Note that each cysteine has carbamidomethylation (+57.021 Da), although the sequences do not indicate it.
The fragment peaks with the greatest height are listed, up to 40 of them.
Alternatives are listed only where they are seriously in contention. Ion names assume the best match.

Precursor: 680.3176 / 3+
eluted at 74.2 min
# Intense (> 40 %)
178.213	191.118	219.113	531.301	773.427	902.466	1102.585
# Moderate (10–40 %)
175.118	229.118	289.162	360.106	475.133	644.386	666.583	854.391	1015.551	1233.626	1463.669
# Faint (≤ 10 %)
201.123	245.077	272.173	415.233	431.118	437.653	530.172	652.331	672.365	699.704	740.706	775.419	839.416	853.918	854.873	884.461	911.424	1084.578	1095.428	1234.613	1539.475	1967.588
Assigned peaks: {"175.118": "y1", "191.118": "a2", "201.123": "internal-SL", "219.113": "b2", "229.118": "internal-LD", "245.077": "internal-DE", "289.162": "y2", "360.106": "internal-DED", "475.133": "internal-DEDD", "531.301": "y3", "644.386": "y4", "773.427": "y5", "884.461": "y6-H2O", "902.466": "y6", "1015.551": "y7", "1084.578": "y8-H2O", "1102.585": "y8", "1233.626": "y9", "1463.669": "y11"}
Leading candidate: AFLDEDDMSLEEIK(gg)NR (confidence 99%)
PTMs: a diglycine remnant of ubiquitin on K14; Molecular formula: C85H135N23O33S; Precursor mass error: -0.2 ppm; Bond coverage: 11 of 15; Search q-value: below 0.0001; Observed mass: 2037.931 Da

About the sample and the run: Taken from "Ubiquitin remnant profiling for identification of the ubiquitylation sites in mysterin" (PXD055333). The sample material stems from Homo sapiens. Experimental condition: strain: HEK293T; material: cells; genotype: mysterin RING finger mutant (H4014N) overexpression; extract: K-ε-GG ubiquitin remnant peptide enrichment. Enzyme used for proteolysis: trypsin. How were the spectra acquired? On Orbitrap Fusion Lumos, using HCD.